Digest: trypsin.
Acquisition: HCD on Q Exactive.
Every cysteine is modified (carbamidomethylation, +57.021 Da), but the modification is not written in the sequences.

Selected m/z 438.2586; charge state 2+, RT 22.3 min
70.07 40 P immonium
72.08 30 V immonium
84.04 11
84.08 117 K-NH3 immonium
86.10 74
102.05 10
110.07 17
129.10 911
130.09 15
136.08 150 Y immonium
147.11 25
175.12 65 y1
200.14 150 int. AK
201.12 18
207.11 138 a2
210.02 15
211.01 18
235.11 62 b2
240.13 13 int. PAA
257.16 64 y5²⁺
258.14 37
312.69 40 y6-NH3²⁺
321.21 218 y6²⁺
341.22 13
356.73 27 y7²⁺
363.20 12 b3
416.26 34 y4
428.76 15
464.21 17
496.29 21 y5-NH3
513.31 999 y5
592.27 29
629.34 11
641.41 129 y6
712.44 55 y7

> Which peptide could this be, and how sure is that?
YAKPAAVR (confidence 0.99)

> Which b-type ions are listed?
b2 and b3.

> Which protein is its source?
Kappa-casein (CSN3, P02668, Bos taurus), residues 82 to 89.

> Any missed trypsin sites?
No missed sites.